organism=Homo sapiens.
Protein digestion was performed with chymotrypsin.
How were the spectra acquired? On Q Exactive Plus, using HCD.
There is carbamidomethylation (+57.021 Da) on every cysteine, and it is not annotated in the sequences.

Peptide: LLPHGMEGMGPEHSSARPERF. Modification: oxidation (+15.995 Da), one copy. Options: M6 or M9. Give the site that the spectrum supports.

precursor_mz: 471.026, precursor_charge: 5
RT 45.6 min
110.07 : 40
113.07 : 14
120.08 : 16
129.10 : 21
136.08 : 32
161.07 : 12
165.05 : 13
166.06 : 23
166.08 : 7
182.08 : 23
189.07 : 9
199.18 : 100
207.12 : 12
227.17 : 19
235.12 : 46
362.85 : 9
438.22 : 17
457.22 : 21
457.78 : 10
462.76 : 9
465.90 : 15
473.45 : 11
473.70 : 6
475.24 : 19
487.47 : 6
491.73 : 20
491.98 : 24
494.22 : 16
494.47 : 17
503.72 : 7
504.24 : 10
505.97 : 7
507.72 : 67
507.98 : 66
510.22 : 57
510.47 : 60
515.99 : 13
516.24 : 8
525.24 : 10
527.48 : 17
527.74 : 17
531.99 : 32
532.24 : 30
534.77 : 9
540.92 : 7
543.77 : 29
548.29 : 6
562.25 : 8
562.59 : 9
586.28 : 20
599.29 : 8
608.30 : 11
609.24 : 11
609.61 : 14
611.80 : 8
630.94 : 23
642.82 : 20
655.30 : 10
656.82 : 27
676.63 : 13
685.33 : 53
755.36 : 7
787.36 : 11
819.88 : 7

Answer: M9 (LLPHGMEGM[Oxidation]GPEHSSARPERF). The modification must be on M9, not on M6, to fit y14+++ at 525.24 and y14++ at 787.36.

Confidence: probable, 95%
Could also be: LLPHGM[Oxidation]EGMGPEHSSARPERF: unlikely, 5%
Peak assignments under the best match:
ion	m/z
Imm-H	110.07
Imm-F	120.08
y1	166.08
a2	199.18
b2	227.17
y9+++	362.85
y11+++	438.22
y12+++	457.22
y8++	475.24
b9++	491.73
y14+++	525.24
y9-H2O++	534.77
y9++	543.77
y10-H2O++	599.29
y10++	608.30
internal PHGMEG	609.24
y17+++	630.94
y11++	656.82
y18+++	676.63
y12++	685.33
y14-CH4SO++	755.36
y14++	787.36